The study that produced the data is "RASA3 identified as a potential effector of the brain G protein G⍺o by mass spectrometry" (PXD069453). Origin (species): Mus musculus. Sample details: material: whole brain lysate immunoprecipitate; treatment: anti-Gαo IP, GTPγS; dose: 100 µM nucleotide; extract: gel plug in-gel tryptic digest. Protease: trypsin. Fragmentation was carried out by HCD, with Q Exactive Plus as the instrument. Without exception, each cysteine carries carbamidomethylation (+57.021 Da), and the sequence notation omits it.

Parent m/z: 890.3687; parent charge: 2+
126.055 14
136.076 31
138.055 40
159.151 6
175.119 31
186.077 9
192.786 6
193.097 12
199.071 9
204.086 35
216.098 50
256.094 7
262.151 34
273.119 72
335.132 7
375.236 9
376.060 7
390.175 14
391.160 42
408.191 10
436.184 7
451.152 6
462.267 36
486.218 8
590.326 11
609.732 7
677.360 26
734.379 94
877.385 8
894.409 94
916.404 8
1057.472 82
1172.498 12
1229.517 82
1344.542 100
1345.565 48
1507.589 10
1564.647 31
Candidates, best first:
1. TNGYDGDYCGSQSLSR, 0.99
Modifications: only the fixed ones
Precursor mass error: +3.5 ppm
Bond coverage: 14 of 15
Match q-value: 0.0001
Neutral mass: 1778.723 Da
Order not shown by the fragments: T1-N2
Annotated peaks: 1344.54 y12; 734.38 y7; 894.41 y8; 1057.47 y9; 1229.52 y11; 273.12 b3; 216.10 b2; 462.27 y4; 262.15 y2; 136.08 immonium Y; 175.12 y1; 677.36 y6; 1172.50 y10; 590.33 y5; 408.19 a4; 199.07 b2-NH3; 375.24 y3; 877.39 y8-NH3; 256.09 b3-NH3; 436.18 b4; 335.13 int NGY